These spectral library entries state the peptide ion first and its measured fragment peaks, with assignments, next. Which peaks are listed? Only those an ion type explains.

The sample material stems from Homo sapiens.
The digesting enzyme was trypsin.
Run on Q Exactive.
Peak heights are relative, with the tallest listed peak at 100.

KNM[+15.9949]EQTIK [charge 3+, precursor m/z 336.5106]
101.071: 19% imm Q; 102.055: 37% imm E; 129.102: 76% y1-H2O; 130.086: 79% y1-NH3; 147.112: 100% y1; 226.118: 17% b2-NH3; 243.142: 5% b2; 260.196: 18% y2;
326.180: 17% b3-CH4SO; 361.242: 7% y3; 390.178: 7% b3; 472.273: 17% y4-NH3
Match probability: 99%

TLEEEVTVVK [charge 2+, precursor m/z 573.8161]
102.055: 7% imm E; 129.102: 8% y1-H2O; 130.086: 7% y1-NH3; 147.113: 12% y1; 173.128: 2% int(VT-CO); 183.112: 5% int(VT-H2O); 187.144: 100% a2; 197.128: 3% b2-H2O;
201.123: 6% int(VT); 215.138: 14% b2; 231.096: 2% int(EE-CO); 241.081: 6% int(EE-H2O); 243.133: 3% int(LE); 246.180: 11% y2; 259.091: 6% int(EE); 282.179: 2% int(VTV-H2O);
300.191: 2% int(VTV); 345.249: 5% y3; 370.123: 5% int(EEE-H2O); 388.133: 5% int(EEE); 446.296: 8% y4; 459.207: 2% int(EEVT); 545.362: 4% y5; 674.406: 2% y6;
803.445: 4% y7; 932.493: 9% y8
Match probability: 99%

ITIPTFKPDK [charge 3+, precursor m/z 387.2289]
120.081: 19% imm F; 129.102: 80% y1-H2O; 130.086: 16% y1-NH3; 147.112: 15% y1; 171.113: 19% int(PT-CO); 181.097: 16% int(PT-H2O); 185.092: 6% int(PD-CO); 187.144: 100% a2;
197.128: 9% b2-H2O; 199.107: 15% int(PT); 213.086: 2% int(PD); 215.138: 8% b2; 262.138: 9% y2; 276.170: 19% int(FK); 328.164: 10% int(PTF-H2O); 341.180: 8% y3-H2O;
346.175: 4% int(PTF); 359.191: 45% y3; 407.726: 2% y7-H2O^2; 416.730: 11% y7^2; 474.270: 10% int(PTFK); 487.285: 10% y4; 616.342: 2% y5-H2O; 634.352: 10% y5;
686.351: 2% int(PTFKPD); 735.403: 14% y6; 832.453: 16% y7
Match probability: 99%

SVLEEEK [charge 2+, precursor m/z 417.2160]
102.055: 4% imm E; 129.102: 14% y1-H2O; 130.086: 7% y1-NH3; 147.113: 12% y1; 159.113: 100% a2; 187.108: 11% b2; 215.139: 10% int(LE-CO); 231.097: 3% int(EE-CO);
241.081: 5% int(EE-H2O); 243.134: 14% int(LE); 258.145: 13% y2-H2O; 259.092: 6% int(EE); 276.155: 12% y2; 370.124: 1% int(EEE-H2O); 372.176: 5% int(LEE); 387.187: 14% y3-H2O;
388.134: 2% int(EEE); 405.197: 7% y3; 501.219: 2% int(LEEE); 516.230: 6% y4-H2O; 534.240: 7% y4; 647.324: 15% y5
Match probability: 99%